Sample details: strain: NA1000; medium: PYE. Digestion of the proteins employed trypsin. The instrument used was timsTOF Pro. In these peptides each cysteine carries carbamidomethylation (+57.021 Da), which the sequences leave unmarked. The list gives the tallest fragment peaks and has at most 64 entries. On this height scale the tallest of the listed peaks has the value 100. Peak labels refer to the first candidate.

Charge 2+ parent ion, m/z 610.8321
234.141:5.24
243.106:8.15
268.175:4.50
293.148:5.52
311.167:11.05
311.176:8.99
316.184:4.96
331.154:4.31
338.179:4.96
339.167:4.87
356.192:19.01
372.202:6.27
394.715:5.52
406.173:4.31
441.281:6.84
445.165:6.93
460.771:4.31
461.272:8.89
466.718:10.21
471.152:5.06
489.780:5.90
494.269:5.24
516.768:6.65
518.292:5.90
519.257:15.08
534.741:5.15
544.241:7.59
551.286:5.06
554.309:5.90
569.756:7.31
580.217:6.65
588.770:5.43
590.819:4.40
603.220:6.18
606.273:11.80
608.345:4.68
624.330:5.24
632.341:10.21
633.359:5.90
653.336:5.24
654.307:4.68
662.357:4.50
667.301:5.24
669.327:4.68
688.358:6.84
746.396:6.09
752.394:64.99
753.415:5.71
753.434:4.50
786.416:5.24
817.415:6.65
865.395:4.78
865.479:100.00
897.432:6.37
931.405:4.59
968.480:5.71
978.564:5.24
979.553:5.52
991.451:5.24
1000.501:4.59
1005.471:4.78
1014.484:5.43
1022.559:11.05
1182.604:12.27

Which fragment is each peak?
| m/z | ion |
|---|---|
| 234.141 | y2+ |
| 243.106 | b3+ |
| 338.179 | b4-H2O+ |
| 339.167 | b4-NH3+ |
| 356.192 | b4+ |
| 406.173 | int(GAYN) |
| 461.272 | y4+ |
| 489.780 | y9++ |
| 624.330 | y5+ |
| 752.394 | y7+ |
| 865.479 | y8+ |
| 978.564 | y9+ |

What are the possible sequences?
GNAIIGAYNISK (99%)

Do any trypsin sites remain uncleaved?
Missed sites: 0.

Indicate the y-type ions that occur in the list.
y2, y4, y5, y7, y8 and y9.

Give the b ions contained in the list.
b3 and b4.

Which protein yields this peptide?
D-xylose 1-dehydrogenase (CCNA_03172, A0A0H3CCJ8), residues 153 to 164.